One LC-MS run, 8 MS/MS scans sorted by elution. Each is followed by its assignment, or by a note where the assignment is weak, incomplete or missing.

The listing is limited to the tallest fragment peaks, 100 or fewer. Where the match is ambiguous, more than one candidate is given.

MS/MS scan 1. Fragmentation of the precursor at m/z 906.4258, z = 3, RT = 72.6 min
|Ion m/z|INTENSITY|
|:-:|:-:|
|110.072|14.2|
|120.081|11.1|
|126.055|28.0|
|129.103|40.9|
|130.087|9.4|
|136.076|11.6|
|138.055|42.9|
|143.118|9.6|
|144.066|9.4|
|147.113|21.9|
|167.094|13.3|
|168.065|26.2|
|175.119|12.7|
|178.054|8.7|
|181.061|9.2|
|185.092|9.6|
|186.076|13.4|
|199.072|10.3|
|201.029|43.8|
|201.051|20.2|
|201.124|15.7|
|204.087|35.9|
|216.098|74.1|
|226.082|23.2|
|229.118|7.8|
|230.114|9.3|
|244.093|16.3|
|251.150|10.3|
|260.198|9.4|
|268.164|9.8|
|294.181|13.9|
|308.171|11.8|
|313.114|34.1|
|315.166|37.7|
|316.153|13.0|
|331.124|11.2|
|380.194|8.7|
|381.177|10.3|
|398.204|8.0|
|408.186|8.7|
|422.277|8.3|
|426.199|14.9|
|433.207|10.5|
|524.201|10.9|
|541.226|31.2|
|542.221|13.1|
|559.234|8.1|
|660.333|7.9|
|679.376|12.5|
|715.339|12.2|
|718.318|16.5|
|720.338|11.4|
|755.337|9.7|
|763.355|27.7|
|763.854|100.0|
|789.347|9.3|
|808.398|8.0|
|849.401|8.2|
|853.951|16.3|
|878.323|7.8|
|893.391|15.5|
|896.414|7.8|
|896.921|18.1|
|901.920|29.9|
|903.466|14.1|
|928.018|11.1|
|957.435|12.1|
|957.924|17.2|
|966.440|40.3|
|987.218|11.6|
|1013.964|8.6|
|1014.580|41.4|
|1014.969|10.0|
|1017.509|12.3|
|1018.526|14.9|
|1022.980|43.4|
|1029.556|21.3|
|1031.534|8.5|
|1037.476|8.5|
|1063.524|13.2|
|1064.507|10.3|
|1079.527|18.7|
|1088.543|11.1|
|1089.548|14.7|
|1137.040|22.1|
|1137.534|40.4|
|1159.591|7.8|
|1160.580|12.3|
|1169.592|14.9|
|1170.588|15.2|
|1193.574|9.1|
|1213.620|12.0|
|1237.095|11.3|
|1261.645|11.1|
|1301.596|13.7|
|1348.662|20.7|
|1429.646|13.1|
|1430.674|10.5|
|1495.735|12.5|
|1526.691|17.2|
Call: ENSLDIIEGSNDKYTNEDQEKFK isolated at M+1
Match probability: 0.99
Lower-ranked matches: nothing close
Explained intensity: 47%; Protein match: Spondin-1 (GEV33_013497, A0A8J6H6S7); Neutral mass: 2716.256 Da (M+1 peak)
Fragment annotation: imm(F) at 120.081, y1-H2O at 129.103, y1-NH3 at 130.087, imm(Y) at 136.076, y1 at 147.113, a2 at 216.098, b2-H2O at 226.082, b2 at 244.093, y2 at 294.181, b3-H2O at 313.114, int NSL at 315.166, int SLD at 316.153, b3 at 331.124, y3 at 422.277, b4-H2O at 426.199, b5-H2O at 541.226, b5 at 559.234, y5 at 679.376, y11²⁺ at 715.339, y12-H2O²⁺ at 763.854, y15-NH3²⁺ at 893.391, y15²⁺ at 901.920, y16-H2O²⁺ at 957.435, y16-NH3²⁺ at 957.924, y16²⁺ at 966.440, y17-H2O²⁺ at 1013.964, y17²⁺ at 1022.980, y8 at 1037.476, y18²⁺ at 1079.527, y19²⁺ at 1137.040, y19²⁺ isotope at 1137.534, y20²⁺ at 1193.574, y21²⁺ at 1237.095, y10 at 1301.596, y12-H2O at 1526.691

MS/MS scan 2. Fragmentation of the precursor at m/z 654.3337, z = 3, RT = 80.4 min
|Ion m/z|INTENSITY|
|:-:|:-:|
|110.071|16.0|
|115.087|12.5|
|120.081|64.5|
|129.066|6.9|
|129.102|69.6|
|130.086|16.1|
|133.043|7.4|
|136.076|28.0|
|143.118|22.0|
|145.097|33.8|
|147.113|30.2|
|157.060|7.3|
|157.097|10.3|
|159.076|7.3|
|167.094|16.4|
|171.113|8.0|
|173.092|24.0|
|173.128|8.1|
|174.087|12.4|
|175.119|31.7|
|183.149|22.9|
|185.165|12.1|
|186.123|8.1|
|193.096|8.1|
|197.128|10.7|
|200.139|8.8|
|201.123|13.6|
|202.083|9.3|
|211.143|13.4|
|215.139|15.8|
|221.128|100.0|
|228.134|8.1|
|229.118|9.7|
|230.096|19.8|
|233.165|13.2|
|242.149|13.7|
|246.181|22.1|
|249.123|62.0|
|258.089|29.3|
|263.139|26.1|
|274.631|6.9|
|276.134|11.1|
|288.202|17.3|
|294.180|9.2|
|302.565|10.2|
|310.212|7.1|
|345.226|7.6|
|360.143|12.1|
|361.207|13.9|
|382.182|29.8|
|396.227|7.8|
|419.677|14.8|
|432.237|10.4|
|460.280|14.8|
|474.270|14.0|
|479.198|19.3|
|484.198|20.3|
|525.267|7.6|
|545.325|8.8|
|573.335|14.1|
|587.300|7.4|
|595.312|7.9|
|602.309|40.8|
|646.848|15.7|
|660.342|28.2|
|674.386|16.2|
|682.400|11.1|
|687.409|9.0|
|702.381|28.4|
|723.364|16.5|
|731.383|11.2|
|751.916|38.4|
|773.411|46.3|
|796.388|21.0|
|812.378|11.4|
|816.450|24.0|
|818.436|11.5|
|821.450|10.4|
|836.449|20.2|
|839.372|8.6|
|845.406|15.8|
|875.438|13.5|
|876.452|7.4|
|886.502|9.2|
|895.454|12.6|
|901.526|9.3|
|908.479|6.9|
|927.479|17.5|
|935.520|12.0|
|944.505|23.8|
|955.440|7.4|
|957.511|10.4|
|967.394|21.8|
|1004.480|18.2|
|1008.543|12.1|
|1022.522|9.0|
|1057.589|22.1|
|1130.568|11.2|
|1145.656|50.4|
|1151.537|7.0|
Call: RAGFIDASGEFQLDH[+57.0215]IK
Match probability: 0.30
Lower-ranked matches: RAGFIDASGEFQLD[+57.0215]HIK (0.10)
Neutral mass: 1959.979 Da
Fragment annotation (best match): imm(H) at 110.071, imm(F) at 120.081, y1-H2O at 129.102, y1-NH3 at 130.086, y1 at 147.113, b4 at 432.237, b5 at 545.325, b6 at 660.342, y5 at 682.400, b7 at 731.383, b9 at 875.438, y7 at 957.511, b10 at 1004.480, b11 at 1151.537

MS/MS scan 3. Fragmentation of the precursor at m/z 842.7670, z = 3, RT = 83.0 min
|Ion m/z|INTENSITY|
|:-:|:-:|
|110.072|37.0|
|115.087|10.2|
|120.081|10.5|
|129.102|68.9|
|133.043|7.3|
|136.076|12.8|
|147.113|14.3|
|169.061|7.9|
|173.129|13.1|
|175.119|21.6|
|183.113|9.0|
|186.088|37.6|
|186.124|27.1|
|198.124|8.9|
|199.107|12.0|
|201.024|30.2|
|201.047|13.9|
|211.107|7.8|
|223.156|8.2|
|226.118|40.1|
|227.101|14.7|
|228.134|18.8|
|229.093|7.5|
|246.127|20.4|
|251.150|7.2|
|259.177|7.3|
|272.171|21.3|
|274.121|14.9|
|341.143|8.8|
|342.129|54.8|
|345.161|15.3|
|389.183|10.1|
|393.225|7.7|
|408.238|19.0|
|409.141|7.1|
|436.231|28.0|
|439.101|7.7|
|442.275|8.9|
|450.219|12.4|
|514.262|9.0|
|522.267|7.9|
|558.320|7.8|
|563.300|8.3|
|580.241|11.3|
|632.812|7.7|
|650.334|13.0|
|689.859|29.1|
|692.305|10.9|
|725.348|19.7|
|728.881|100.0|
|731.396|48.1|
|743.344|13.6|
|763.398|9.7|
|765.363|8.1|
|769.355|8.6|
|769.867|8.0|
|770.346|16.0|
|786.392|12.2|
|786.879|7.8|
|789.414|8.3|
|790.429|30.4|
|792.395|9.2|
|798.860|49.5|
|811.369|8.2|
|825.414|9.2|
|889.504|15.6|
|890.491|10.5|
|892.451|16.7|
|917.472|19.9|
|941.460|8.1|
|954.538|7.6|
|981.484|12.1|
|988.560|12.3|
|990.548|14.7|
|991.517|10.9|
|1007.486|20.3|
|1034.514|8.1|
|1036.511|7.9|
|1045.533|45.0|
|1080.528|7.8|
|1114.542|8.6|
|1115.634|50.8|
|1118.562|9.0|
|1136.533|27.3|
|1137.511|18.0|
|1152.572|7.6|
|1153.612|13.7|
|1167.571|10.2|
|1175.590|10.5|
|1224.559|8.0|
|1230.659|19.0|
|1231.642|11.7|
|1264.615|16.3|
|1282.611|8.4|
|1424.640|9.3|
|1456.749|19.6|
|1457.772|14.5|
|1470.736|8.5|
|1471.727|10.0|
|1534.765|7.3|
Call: GQLHPLKVDIC[+57.0215]KEDEIQEAFR isolated at M+1
Match probability: 0.99
Lower-ranked matches: nothing close
Explained intensity: 22%; Protein match: Uncharacterized protein (GEV33_007697, A0A8J6LAU3); Neutral mass: 2525.279 Da (M+1 peak)
Fragment annotation: imm(H) at 110.072, imm(F) at 120.081, imm(C(cam)) at 133.043, b2-NH3 at 169.061, y1 at 175.119, b2 at 186.088, y3 at 393.225, a4 at 408.238, b4 at 436.231, y4 at 522.267, y10²⁺ at 632.812, y5 at 650.334, y7 at 892.451, b9 at 988.560, y8 at 1007.486, y17²⁺ at 1045.533, y9 at 1136.533, b20-NH3²⁺ at 1167.571, y10 at 1264.615, y11 at 1424.640

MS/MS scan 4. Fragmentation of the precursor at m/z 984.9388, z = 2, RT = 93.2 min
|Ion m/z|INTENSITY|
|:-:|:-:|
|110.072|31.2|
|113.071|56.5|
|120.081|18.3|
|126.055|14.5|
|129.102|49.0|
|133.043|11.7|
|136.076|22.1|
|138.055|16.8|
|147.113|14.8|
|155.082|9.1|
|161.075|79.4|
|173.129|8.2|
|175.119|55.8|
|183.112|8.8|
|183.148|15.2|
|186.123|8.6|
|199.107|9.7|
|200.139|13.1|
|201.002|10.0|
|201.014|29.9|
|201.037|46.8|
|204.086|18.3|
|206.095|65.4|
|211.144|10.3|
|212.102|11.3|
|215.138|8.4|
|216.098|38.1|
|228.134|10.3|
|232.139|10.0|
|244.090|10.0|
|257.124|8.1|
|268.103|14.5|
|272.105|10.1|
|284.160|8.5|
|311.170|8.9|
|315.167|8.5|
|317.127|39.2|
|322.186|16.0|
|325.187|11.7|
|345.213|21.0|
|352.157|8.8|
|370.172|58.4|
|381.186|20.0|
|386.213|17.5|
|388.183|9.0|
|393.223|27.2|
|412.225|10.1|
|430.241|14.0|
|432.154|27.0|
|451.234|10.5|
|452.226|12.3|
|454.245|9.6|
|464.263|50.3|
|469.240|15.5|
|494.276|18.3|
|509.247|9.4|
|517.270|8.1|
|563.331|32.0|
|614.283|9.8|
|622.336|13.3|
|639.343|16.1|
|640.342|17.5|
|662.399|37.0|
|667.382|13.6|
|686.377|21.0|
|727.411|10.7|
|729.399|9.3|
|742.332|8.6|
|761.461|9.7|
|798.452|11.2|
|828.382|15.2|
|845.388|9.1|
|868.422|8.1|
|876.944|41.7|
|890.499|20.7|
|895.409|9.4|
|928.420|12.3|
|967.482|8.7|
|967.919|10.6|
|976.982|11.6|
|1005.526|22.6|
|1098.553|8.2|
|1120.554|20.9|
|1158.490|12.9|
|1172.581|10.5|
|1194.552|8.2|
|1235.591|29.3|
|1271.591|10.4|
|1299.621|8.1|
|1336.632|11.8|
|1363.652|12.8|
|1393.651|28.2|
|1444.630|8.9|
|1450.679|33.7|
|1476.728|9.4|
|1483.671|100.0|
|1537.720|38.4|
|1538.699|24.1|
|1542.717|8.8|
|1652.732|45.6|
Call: [+57.0215]-MQDSGGTDDDEVVVAAFR
Match probability: 0.60
Lower-ranked matches: M[+57.0215]QDSGGTDDDEVVVAAFR (0.10)
Neutral mass: 1967.863 Da
Fragment annotation (best match): imm(F) at 120.081, a1 at 161.075, y1 at 175.119, int GGT at 216.098, b2 at 317.127, y2 at 322.186, y3 at 393.223, b3 at 432.154, y4 at 464.263, y5 at 563.331, y6 at 662.399, y7 at 761.461, y8 at 890.499, y9 at 1005.526, y10 at 1120.554, y11 at 1235.591, y12 at 1336.632, y13 at 1393.651, y14 at 1450.679, y15 at 1537.720, y16 at 1652.732

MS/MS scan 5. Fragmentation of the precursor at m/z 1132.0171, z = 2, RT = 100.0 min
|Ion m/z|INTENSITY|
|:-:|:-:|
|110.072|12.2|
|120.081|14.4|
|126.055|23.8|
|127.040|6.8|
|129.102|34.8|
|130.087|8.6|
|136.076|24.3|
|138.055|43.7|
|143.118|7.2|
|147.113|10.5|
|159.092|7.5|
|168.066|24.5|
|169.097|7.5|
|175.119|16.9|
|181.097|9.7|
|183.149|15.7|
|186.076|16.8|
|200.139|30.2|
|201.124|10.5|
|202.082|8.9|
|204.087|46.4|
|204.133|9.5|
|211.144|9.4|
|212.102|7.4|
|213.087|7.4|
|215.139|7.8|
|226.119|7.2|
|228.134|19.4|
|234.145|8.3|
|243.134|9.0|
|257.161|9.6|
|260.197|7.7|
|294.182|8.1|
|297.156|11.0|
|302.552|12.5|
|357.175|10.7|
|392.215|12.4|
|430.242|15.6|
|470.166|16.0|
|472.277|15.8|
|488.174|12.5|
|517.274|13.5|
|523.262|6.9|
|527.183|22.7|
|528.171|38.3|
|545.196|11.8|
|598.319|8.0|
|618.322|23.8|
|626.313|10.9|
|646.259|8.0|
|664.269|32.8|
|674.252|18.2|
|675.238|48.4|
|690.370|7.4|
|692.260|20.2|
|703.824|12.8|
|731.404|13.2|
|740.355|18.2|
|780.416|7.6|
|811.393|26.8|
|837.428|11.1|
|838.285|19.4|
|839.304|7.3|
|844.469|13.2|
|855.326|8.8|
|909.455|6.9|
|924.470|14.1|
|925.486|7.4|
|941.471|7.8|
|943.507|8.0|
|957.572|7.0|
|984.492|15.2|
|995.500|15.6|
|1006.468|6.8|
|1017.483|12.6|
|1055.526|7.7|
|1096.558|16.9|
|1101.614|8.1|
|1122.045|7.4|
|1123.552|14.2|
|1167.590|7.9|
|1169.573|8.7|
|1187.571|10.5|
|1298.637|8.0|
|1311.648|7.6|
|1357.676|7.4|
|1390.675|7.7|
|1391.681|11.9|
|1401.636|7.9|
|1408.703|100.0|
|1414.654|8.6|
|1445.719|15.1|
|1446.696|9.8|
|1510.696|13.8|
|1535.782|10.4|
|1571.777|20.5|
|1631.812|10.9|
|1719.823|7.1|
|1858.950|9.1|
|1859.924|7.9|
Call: SGGGGD[+57.0215]GFYPGSATAIANSFSTGK
Match probability: 0.40
Lower-ranked matches: [+57.0215]-SGGGGDGFYPGSATAIANSFSTGK (0.10)
Neutral mass: 2262.020 Da
Fragment annotation (best match): imm(F) at 120.081, y1-H2O at 129.102, y1-NH3 at 130.087, imm(Y) at 136.076, y1 at 147.113, b3 at 202.082, y2 at 204.133, y4 at 392.215, b6-H2O at 470.166, b6 at 488.174, b7-H2O at 527.183, b7 at 545.196, y6 at 626.313, a8 at 664.269, b8-H2O at 674.252, b8 at 692.260, y7 at 740.355, y8 at 811.393, b9 at 855.326, y9 at 924.470, y10 at 995.500, y11 at 1096.558, y12 at 1167.590, y14 at 1311.648, y15-H2O at 1390.675, y15-NH3 at 1391.681, y15 at 1408.703, y16 at 1571.777

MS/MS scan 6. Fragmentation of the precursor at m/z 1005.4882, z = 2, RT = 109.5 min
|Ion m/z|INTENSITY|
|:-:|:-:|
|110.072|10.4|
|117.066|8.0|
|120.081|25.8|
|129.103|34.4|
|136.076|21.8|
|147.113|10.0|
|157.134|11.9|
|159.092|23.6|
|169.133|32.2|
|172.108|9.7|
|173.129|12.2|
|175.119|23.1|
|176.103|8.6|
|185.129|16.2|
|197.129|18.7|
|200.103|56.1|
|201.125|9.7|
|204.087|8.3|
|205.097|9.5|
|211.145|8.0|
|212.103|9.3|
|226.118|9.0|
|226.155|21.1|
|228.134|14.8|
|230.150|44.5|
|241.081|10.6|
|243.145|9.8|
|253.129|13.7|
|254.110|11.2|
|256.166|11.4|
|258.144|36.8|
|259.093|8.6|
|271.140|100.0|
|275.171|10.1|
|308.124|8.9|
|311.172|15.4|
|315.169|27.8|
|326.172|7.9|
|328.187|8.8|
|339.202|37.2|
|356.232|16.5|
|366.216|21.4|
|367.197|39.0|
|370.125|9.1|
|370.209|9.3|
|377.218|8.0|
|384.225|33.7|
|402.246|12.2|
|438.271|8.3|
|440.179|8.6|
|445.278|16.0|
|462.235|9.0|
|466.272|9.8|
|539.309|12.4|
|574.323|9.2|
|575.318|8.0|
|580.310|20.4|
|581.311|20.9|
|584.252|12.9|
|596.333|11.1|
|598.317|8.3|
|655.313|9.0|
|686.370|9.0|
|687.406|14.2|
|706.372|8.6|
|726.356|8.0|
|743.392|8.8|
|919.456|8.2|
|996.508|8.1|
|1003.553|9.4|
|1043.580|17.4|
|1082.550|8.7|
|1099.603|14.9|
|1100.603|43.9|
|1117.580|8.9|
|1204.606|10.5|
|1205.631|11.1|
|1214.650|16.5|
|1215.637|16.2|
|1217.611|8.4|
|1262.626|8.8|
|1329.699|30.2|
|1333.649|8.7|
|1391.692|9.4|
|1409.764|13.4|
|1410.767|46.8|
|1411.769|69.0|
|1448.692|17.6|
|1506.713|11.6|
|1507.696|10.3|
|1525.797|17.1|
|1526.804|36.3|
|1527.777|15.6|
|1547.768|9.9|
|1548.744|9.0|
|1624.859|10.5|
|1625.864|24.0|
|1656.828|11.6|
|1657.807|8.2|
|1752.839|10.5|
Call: SIGFVDESGDFLFH[+57.0215]NIR
Match probability: 0.25
Lower-ranked matches: nothing close
Neutral mass: 2008.962 Da
Fragment annotation: imm(H) at 110.072, imm(F) at 120.081, a2 at 173.129, y1 at 175.119, b2 at 201.125, a3 at 230.150, b3 at 258.144, y3 at 402.246, y4 at 596.333, y5-NH3 at 726.356, y5 at 743.392, y7 at 1003.553, y10 at 1262.626, y11 at 1391.692, y12 at 1506.713, y14 at 1752.839

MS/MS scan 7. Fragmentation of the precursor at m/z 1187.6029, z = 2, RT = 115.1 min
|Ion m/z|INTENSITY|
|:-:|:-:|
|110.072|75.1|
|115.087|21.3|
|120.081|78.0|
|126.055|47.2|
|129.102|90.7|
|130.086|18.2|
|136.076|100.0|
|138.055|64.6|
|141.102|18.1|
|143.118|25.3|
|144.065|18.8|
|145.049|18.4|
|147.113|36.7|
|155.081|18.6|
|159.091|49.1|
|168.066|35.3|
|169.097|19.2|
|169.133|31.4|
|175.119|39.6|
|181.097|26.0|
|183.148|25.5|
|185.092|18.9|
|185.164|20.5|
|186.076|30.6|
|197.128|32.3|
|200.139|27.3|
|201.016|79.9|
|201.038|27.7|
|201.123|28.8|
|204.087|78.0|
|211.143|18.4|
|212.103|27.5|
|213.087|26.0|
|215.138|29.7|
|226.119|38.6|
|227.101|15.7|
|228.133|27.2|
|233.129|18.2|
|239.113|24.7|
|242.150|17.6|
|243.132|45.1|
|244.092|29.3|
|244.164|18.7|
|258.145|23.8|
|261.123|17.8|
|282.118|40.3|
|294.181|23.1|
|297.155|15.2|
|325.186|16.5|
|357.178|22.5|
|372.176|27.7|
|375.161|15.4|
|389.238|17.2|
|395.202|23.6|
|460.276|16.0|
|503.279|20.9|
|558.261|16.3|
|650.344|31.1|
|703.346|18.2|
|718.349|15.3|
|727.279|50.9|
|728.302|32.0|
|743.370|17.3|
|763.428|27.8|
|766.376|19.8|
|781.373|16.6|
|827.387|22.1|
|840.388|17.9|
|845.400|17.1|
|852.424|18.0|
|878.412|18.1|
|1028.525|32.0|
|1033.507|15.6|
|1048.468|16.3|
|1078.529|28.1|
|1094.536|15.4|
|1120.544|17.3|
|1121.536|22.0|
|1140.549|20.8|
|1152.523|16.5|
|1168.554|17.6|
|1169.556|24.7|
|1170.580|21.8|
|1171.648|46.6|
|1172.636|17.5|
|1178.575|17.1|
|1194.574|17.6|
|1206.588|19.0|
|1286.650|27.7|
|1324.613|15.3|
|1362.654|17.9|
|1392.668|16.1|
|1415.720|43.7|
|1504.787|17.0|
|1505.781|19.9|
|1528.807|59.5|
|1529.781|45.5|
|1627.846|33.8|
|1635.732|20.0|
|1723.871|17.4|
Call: LEESTWVIEDGHTLLFNLEK isolated at M+1
Match probability: 0.99
Lower-ranked matches: nothing close
Explained intensity: 32%; Protein match: Nuclear migration protein nudC (GEV33_010915, A0A8J6HCH7); Neutral mass: 2373.191 Da (M+1 peak)
Fragment annotation: imm(H) at 110.072, imm(F) at 120.081, y1-H2O at 129.102, y1-NH3 at 130.086, y1 at 147.113, imm(W) at 159.091, a2 at 215.138, b2 at 243.132, y2-H2O at 258.145, int NLE at 357.178, b3 at 372.176, y3 at 389.238, y4 at 503.279, y5 at 650.344, y6 at 763.428, b7-H2O at 827.387, b7 at 845.400, y19-H2O²⁺ at 1121.536, y10 at 1171.648, parent-NH3²⁺ at 1178.575, y11 at 1286.650, y12 at 1415.720, y13 at 1528.807, y14 at 1627.846, b15 at 1723.871

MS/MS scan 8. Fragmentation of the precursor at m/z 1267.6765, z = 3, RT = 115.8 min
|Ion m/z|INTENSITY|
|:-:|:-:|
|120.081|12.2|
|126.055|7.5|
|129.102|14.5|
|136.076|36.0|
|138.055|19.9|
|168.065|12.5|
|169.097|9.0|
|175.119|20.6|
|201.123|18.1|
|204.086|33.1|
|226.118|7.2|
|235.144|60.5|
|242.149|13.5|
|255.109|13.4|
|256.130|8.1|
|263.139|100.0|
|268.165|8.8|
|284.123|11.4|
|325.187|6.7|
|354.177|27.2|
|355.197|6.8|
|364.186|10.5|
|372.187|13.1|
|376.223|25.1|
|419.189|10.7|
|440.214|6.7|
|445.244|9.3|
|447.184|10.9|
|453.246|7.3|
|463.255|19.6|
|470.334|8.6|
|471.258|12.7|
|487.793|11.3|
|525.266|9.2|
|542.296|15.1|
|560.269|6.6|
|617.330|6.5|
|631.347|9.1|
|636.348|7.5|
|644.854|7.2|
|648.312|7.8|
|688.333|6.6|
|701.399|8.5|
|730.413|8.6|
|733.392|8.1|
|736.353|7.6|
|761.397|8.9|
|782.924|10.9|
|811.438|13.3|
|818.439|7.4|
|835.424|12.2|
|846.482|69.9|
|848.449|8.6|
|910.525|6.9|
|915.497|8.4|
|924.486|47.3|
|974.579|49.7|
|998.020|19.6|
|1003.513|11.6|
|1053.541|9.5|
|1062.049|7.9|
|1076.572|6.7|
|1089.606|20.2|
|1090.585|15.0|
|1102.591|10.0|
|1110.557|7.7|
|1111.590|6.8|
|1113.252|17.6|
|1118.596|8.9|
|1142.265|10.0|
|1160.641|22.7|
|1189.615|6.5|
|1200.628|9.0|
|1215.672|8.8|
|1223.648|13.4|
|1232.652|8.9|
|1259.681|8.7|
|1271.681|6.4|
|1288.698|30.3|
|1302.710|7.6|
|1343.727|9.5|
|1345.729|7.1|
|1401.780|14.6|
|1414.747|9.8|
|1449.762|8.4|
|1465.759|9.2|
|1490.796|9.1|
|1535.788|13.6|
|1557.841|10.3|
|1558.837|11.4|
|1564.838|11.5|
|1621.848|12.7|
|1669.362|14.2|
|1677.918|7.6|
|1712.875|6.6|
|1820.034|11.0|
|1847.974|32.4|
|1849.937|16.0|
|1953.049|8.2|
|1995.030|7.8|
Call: VYISPAVGDAHLLEVIQFPEGYIQADKPSQFIVR isolated at M+1
Match probability: 0.99
Lower-ranked matches: nothing close
Explained intensity: 64%; Protein match: Calponin-homology (CH) domain-containing protein (GEV33_006062, A0A8J6HDC3); Neutral mass: 3800.008 Da (M+1 peak)
Fragment annotation: imm(F) at 120.081, imm(Y) at 136.076, int PA at 169.097, y1 at 175.119, int IS at 201.123, a2 at 235.144, int IQ at 242.149, int SPA at 256.130, b2 at 263.139, int PAV at 268.165, int PEG at 284.123, int PAVG at 325.187, int SPAV at 355.197, int YIS at 364.186, b3 at 376.223, int PAVGD at 440.214, b4-H2O at 445.244, int PEGY at 447.184, b4 at 463.255, y8²⁺ at 487.793, b5-H2O at 542.296, int PEGYI at 560.269, b6 at 631.347, y11²⁺ at 644.854, int PEGYIQ at 688.333, y12²⁺ at 701.399, b7 at 730.413, b14²⁺ at 733.392, b15²⁺ at 782.924, y14²⁺ at 811.438, y7 at 846.482, y16²⁺ at 924.486, y8 at 974.579, y17²⁺ at 998.020, y18-NH3²⁺ at 1053.541, y18²⁺ at 1062.049, y9 at 1089.606, b11 at 1110.557, y31³⁺ at 1142.265, y10 at 1160.641, b12 at 1223.648, y21²⁺ at 1232.652, y11-NH3 at 1271.681, y11 at 1288.698, y23²⁺ at 1345.729, y12 at 1401.780, b14 at 1465.759, b15 at 1564.838, b16 at 1677.918, y16 at 1847.974, b18 at 1953.049, y17 at 1995.030

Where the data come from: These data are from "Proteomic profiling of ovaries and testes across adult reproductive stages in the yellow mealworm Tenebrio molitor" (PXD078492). The sample originates from Tenebrio molitor. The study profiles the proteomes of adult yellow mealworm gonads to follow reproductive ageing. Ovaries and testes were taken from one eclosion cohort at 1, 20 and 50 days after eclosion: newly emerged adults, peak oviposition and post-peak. Sample details: material: ovary; time: 1 days post-eclosion. The proteins were cleaved with trypsin. Acquired on Q Exactive HF with HCD.